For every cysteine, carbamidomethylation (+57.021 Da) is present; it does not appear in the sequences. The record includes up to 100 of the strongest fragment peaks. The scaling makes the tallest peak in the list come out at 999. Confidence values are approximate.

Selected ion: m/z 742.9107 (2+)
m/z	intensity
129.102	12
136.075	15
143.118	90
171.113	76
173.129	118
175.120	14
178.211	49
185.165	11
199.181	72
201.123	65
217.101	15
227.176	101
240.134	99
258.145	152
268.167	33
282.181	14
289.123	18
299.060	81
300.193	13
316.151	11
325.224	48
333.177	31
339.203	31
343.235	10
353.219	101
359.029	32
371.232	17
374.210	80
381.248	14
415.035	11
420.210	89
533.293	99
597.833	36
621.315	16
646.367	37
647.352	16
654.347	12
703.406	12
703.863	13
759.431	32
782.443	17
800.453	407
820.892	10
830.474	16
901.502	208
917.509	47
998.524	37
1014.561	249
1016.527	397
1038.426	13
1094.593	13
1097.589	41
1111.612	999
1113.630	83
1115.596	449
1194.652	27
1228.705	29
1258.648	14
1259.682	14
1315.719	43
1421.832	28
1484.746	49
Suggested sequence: IIM[Oxidation]PPSALEQLTR (99%)
Formula: C65H113N17O20S
Monoisotopic mass: 1483.8069 Da
Intensity explained: 34%
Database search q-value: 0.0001
Measured neutral mass: 1483.807 Da
Stretches of unproven order: L8-T12
Interpreted peaks: y1 at 175.120 | a2 at 199.181 | b2 at 227.176 | b3 at 374.210 | y11-NH3++ at 621.315 | y6 at 759.431 | y7 at 830.474 | y8 at 917.509 | y9 at 1014.561 | y10-NH3 at 1094.593 | y10 at 1111.612 | y11-CH4SO at 1194.652 | y11 at 1258.648

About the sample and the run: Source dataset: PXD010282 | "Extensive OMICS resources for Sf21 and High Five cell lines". Species in the dataset: Spodoptera frugiperda and Trichoplusia ni. Experimental condition: strain: High Five; material: cells; extract: tryptic peptides, high pH reversed-phase prefractionated; method: MaxQuant Andromeda peak list, HCD FTMS. Proteolysis: trypsin. Note that fragments of known charge are reported as if singly charged.